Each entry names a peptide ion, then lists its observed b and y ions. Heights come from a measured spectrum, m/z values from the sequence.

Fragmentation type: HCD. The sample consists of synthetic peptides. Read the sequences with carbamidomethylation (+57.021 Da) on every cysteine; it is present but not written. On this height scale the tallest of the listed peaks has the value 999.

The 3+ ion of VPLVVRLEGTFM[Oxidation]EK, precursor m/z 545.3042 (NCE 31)
147.113 70 y1
197.128 81 b2
276.155 35 y2
310.213 58 b3
423.191 23 y3
563.782 23 y9++
613.316 256 y10++
662.850 999 y11++
719.392 929 y12++
728.328 46 y6
767.919 476 y13++
970.455 23 y8

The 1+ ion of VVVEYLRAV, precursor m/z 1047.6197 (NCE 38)
189.123 30 y2
199.144 999 b2
298.213 509 b3
345.224 130 y3
427.255 619 b4
458.309 70 y4
590.318 160 b5
621.372 380 y5
703.403 30 b6
750.414 40 y6
849.483 50 y7
859.504 240 b7
930.541 40 b8
948.551 699 y8

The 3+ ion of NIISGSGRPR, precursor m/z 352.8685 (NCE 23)
228.134 50 b2
315.178 50 y6++
358.694 300 y7++
415.236 999 y8++
471.778 40 y9++

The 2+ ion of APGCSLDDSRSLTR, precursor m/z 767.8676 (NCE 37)
169.097 270 b2
175.119 999 y1
226.119 200 b3
276.167 110 y2
389.251 110 y3
417.725 490 y7++
475.239 130 y8++
476.283 300 y4
655.312 130 y11++
683.823 290 y12++
701.292 250 b7
719.416 400 y6
732.349 569 y13++
816.319 150 b8
834.443 160 y7
1360.616 120 b13

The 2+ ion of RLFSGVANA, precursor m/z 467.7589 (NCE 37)
204.098 160 y2
270.192 20 b2
275.135 20 y3
417.261 30 b3
504.293 50 b4
561.314 999 b5
660.383 769 b6
731.420 410 b7
845.463 60 b8

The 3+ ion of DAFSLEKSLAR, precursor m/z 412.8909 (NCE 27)
175.119 70 y1
187.071 170 b2
246.156 60 y2
287.687 40 y5++
334.140 10 b3
352.208 50 y6++
359.240 50 y3
408.751 210 y7++
446.272 250 y4
452.267 749 y8++
525.801 999 y9++
561.319 90 y10++
574.367 210 y5
703.410 250 y6
816.494 100 y7
903.526 60 y8

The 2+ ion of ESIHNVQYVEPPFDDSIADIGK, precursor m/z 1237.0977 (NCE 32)
147.113 30 y1
204.134 150 y2
317.218 180 y3
432.245 100 y4
467.225 180 b4
503.282 150 y5
581.268 310 b5
616.366 50 y6
680.336 350 b6
697.341 50 b12++
703.398 120 y7
808.395 230 b7
818.425 110 y8
933.452 50 y9
971.458 240 b8
1003.989 10 y18++
1070.526 270 b9
1072.518 90 y19++
1080.521 30 y10
1177.573 110 y11
1199.569 559 b10
1274.626 999 y12
1296.622 20 b11
1403.669 130 y13
1502.737 110 y14
1665.801 80 y15
1770.797 20 b15
1793.859 30 y16
1892.928 50 y17
1970.913 10 b17

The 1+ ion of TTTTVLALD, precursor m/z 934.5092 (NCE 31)
203.103 999 b2
247.129 619 y2
318.166 166 y3
405.198 500 b4
504.266 714 b5
617.350 309 b6
688.388 262 b7

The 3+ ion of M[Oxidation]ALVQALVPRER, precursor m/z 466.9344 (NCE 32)
175.119 120 y1
219.080 160 b2
279.161 50 y4++
304.162 30 y2
328.696 40 y5++
332.164 130 b3
385.238 50 y6++
420.756 210 y7++
484.785 569 y8++
534.320 999 y9++
557.315 210 y4
590.862 689 y10++
626.380 310 y11++
656.384 50 y5
769.468 40 y6
840.505 60 y7
968.564 20 y8

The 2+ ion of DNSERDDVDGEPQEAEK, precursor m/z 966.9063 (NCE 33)
147.113 158 y1
230.077 26 b2
276.155 158 y2
347.193 289 y3
476.235 184 y4
602.253 26 b5
701.346 789 y6
717.280 79 b6
729.292 26 b13++
744.334 53 y13++
793.814 53 b14++
832.307 237 b7
852.371 53 y15++
887.411 368 y8
909.393 315 y16++
931.375 184 b8
1002.437 79 y9
1046.402 579 b9
1101.506 79 y10
1103.424 79 b10
1216.533 53 y11
1232.466 999 b11
1457.578 79 b13
1586.620 79 b14
1657.657 53 b15
1786.700 26 b16